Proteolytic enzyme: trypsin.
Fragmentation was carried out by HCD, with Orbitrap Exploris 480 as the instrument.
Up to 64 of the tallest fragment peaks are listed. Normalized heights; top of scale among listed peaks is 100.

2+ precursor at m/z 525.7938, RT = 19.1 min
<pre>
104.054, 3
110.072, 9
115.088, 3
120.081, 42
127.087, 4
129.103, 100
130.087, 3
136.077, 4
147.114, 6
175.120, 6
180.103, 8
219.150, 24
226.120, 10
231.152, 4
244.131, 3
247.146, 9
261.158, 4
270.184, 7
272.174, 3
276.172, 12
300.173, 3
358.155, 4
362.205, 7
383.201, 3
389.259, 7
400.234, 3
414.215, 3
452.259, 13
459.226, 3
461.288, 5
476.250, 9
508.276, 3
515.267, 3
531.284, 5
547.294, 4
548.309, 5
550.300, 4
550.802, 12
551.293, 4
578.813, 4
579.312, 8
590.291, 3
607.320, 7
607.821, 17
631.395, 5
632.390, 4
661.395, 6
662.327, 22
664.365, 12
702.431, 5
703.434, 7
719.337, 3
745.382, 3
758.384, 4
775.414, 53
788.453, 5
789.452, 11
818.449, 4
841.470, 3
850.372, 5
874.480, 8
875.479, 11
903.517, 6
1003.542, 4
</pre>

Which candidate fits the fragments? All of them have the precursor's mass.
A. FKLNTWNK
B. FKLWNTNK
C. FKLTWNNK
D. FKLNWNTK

B, namely FKLWNTNK.

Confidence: secure, 99%
Assignments: imm F 120.081; y1-H2O 129.103; y1-NH3 130.087; y1 147.114; y2-NH3 244.131; y2 261.158; b2 276.172; y3 362.205; b3 389.259; internal LWN 414.215; y7^2 452.259; y4-NH3 459.226; y4 476.250; internal LWNT 515.267; y5 662.327; y6-NH3 758.384; y6 775.414; y7 903.517